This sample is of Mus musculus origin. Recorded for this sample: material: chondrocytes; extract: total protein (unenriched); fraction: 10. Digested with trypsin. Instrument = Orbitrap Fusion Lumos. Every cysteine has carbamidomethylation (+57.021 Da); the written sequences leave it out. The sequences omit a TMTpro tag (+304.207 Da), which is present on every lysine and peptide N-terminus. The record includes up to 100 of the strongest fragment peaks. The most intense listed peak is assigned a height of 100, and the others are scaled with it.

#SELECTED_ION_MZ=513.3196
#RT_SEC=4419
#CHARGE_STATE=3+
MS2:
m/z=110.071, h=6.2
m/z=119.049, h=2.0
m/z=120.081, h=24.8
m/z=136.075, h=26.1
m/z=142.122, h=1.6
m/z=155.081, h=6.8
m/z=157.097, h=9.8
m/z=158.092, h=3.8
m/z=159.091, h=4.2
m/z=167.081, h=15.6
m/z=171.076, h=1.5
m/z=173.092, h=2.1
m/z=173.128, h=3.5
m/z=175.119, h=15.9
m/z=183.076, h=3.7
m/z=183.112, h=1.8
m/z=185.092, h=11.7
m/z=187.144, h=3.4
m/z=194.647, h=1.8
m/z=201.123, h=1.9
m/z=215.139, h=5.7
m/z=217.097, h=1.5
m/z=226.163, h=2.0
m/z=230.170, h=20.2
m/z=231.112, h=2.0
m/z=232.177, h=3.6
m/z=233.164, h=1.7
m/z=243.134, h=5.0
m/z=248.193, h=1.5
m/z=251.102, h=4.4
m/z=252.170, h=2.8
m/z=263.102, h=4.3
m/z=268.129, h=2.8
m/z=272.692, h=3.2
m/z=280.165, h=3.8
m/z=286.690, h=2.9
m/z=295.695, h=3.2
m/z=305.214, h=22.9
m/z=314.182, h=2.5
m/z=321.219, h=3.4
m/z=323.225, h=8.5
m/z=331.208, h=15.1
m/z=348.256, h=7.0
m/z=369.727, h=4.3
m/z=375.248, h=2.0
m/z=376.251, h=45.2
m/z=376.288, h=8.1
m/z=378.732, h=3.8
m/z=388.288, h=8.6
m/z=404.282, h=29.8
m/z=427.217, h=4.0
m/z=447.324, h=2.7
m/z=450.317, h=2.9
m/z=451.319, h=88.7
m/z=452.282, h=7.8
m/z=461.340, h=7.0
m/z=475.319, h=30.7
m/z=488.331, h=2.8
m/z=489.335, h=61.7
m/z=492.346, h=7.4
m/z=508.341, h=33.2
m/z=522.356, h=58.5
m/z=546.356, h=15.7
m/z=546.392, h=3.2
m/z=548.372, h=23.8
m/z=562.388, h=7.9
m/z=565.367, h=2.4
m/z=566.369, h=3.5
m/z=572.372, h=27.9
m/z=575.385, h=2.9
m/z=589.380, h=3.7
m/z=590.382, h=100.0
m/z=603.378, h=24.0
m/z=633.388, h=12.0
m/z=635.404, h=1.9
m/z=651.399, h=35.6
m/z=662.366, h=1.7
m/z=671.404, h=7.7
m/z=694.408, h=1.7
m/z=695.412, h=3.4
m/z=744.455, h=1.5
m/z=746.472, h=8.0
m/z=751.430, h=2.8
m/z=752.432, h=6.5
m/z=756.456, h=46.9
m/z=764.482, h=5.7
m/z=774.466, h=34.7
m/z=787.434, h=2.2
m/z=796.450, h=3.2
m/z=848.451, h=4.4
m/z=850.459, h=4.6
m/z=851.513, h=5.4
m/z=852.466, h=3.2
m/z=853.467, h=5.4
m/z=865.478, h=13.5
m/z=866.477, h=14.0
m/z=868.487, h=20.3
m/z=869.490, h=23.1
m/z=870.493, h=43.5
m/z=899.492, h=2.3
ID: ALTPSIEAK
Confidence: 99%
PTMs: only the fixed ones
Formula: C57[13C]14H122N12[15N]4O20
Theoretical neutral mass: 1536.9372 Da
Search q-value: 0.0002
Protein: Ataxin-2 (Atxn2, O70305)
Position in protein: 708-716
Residues the ladder does not order: none
Fragment ions: int(PS-CO) at 157.097; int(PS-H2O) at 167.081; int(SI-CO) at 173.128; int(SI-H2O) at 183.112; int(PS) at 185.092; int(LT-CO) at 187.144; int(SI) at 201.123; int(LT) at 215.139; y1++ at 226.163; int(IE) at 243.134; cleaved tag at 305.214; a1 at 348.256; b1 at 376.251; int(PSIE) at 427.217; y1 at 451.319; a2 at 461.340; b2 at 489.335; y2 at 522.356; a3 at 562.388; b3-H2O at 572.372; b3 at 590.382; y3-H2O at 633.388; y3 at 651.399; y4-H2O at 746.472; b5-H2O at 756.456; y4 at 764.482; b5 at 774.466; y5 at 851.513